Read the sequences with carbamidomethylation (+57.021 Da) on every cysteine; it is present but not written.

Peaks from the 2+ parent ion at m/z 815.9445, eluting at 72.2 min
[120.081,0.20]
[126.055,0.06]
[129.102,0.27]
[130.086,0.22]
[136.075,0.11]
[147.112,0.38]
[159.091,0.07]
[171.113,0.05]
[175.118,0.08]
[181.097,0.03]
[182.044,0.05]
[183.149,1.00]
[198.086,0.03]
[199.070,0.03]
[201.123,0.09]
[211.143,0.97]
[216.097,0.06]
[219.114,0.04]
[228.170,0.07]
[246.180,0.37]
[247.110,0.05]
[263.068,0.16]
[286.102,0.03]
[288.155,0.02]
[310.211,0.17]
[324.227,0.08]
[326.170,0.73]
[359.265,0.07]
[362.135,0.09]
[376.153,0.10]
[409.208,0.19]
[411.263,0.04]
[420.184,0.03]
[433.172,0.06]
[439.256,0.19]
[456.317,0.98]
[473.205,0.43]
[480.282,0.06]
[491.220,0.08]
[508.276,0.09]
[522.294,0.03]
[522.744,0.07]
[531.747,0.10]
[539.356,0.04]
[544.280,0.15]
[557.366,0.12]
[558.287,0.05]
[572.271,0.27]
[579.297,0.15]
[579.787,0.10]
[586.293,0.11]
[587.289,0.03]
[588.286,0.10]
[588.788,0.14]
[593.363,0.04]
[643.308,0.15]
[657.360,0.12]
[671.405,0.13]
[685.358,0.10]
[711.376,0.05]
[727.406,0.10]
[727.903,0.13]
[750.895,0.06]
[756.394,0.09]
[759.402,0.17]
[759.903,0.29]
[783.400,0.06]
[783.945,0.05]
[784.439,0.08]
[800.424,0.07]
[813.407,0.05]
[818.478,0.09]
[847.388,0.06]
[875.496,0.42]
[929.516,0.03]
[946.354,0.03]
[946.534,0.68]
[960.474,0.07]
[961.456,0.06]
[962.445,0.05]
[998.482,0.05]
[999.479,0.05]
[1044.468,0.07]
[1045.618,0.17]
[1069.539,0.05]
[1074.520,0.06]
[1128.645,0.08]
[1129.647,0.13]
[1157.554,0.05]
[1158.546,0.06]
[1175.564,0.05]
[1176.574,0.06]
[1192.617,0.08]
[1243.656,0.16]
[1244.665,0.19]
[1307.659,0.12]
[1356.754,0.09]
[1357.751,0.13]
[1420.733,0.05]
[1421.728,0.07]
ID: IPLDM(+15.99)VAGFNTPLVK
How sure: 99%
Could also be: none found
Modified residues: oxidation on M5
Molecular formula: C75H123N17O21S
Calculated monoisotopic mass: 1629.8800 Da
Precursor mass error: -3.4 ppm
Matched intensity: 81%
Cleavages seen: 14 of 14
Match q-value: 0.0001
Protein: BPI fold-containing family B member 1 (BPIFB1, Q8TDL5)
Stretches of unproven order: none
Explained peaks: 183.149 (a2), 456.317 (y4), 211.143 (b2), 326.170 (internal PLD), 946.534 (y9), 473.205 (internal PLDM(+15.99)), 875.496 (y8), 147.112 (y1), 246.180 (y2), 759.903 (y14++ iso1), 572.271 (internal PLDM(+15.99)V), 129.102 (y1-H2O), 130.086 (y1-NH3), 120.081 (immonium F), 1244.665 (y12-CH4SO iso1), 439.256 (b4), 310.211 (internal PLV), 1045.618 (y10), 759.402 (y14++), 1243.656 (y12-CH4SO), 263.068 (internal DM(+15.99)), 643.308 (internal PLDM(+15.99)VA), 727.903 (y14-CH4SO++ iso1), 671.405 (y6), 1357.751 (y13-CH4SO iso1), 657.360 (a6), 557.366 (y5), 1307.659 (y12), 586.293 (b5), 376.153 (internal LDM(+15.99)), 685.358 (b6), 727.406 (y14-CH4SO++), 756.394 (b7), 818.478 (y7), 1356.754 (y13-CH4SO), 362.135 (internal DM(+15.99)V), 1128.645 (y11-CH4SO), 324.227 (b3), 1192.617 (y11), 359.265 (y3), 1421.728 (y13 iso1), 228.170 (y2-H2O), 960.474 (b9), 1074.520 (b10), 1158.546 (b11-NH3), 216.097 (internal NT), 1176.574 (b11 iso1), 750.895 (y14-NH3++), 433.172 (internal DM(+15.99)VA), 1157.554 (b11-H2O), 813.407 (b8), 1175.564 (b11), 783.945 (prec-CH4SO++), 171.113 (internal VA), 247.110 (internal M(+15.99)V), 1420.733 (y13), 539.356 (y5-H2O), 219.114 (internal M(+15.99)V-CO), 420.184 (internal GFNT), 522.294 (b5-CH4SO), 929.516 (y9-NH3), 198.086 (internal NT-H2O)

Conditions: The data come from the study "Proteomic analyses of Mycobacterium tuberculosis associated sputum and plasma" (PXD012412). Species in the dataset: Mycobacterium tuberculosis and Homo sapiens. Sample details: extract: FASP tryptic digest. Proteins were cut into peptides with trypsin. Mass spectrometer Q Exactive, fragmentation HCD.